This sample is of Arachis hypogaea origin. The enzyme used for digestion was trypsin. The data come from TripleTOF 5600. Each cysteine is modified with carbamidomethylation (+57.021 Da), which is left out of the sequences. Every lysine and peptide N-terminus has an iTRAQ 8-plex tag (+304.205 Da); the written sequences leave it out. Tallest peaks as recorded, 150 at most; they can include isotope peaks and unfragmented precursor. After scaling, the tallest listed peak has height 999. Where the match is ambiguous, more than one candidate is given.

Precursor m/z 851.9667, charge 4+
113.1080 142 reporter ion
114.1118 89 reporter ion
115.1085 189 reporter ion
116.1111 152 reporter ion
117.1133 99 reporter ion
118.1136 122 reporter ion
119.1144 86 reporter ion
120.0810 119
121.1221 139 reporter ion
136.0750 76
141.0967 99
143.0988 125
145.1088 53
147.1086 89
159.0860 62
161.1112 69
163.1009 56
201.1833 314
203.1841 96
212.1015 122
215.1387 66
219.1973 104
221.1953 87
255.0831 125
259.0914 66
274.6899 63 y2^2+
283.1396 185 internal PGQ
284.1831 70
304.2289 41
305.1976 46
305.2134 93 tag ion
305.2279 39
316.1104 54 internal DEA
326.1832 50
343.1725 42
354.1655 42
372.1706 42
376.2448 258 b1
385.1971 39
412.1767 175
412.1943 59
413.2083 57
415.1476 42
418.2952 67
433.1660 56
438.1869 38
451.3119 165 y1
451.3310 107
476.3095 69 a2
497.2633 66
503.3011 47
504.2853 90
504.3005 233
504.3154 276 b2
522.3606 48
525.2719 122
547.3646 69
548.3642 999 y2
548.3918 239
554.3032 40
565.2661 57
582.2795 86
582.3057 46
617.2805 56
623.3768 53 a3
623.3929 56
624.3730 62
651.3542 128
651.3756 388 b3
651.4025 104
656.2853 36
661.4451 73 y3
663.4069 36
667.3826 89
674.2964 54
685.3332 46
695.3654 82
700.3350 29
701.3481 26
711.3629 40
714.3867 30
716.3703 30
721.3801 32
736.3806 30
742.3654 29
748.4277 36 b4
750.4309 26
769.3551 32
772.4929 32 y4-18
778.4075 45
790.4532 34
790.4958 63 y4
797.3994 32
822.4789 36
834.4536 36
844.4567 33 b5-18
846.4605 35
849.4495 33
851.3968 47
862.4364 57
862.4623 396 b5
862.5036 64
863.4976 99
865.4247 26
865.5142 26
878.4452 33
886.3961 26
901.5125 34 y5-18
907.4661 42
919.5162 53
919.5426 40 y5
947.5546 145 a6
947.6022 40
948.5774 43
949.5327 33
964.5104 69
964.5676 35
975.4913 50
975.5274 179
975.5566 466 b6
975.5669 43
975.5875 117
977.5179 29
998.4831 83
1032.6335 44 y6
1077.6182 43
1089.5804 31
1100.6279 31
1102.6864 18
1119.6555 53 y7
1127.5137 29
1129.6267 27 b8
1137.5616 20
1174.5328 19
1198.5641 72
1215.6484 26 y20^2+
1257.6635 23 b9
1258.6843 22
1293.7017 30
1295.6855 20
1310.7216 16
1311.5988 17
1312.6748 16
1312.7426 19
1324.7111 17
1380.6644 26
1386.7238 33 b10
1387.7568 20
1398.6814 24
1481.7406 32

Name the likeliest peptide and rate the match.
AQFPNIPGQELGITSDEALSLEEIPK (very high)

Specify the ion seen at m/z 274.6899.
m/z 274.6899 represents y2^2+, namely the last 2 residues (PK), charge 2+.